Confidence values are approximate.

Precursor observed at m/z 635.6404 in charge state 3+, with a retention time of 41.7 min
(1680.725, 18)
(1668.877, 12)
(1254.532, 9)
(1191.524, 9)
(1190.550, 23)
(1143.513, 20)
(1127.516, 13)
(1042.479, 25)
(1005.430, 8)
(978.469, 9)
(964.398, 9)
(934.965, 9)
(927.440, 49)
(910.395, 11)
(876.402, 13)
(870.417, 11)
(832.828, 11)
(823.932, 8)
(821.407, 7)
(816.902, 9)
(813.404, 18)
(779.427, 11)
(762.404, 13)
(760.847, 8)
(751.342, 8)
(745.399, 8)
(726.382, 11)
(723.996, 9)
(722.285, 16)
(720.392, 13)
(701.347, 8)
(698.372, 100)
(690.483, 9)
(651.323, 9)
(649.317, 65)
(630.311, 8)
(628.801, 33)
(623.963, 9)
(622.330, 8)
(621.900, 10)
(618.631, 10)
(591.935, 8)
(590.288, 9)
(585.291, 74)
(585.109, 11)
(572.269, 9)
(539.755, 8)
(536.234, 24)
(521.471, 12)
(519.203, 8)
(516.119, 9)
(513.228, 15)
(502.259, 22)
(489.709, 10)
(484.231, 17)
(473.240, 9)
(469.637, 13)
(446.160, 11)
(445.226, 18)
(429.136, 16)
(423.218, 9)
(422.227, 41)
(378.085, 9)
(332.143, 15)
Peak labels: 422.23 (y4); 585.29 (y5 +Y); 698.37 (y6 +L); 813.40 (y7 +D); 927.44 (y8 +N); 1042.48 (y9 +D); 1143.51 (y10 +T); 572.27 (y10++); 628.80 (y11++ +I); 332.14 (b3 +TTE); 445.23 (b4 +I); 502.26 (b5 +G); 649.32 (b6 +F); 762.40 (b7 +I); 978.47 (b9 +TD); 513.23 (y9-NH3++); 484.23 (b5-H2O)
Suggested sequence: TTEIGFITDNDLYTSSK (prob. 99%)
Modified residues: none
Protein: Lipid A deacylase LpxR family protein (SAMN05444388_111132, A0A1M5TH62)
Organism: Flavobacterium johnsoniae
Residues whose order the peaks leave open: T1-E3, T14-K17

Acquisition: Species sampled: Flavobacterium johnsoniae. Membranes pelleted by ultracentrifugation, inner membrane solubilized with N-lauroylsarcosine; FASP trypsin digestion; nanoElute2 60 min gradient, C18 25 cm column; timsTOF Pro PASEF; PEAKS label-free quantification. Digested with trypsin. Recorded on timsTOF Pro.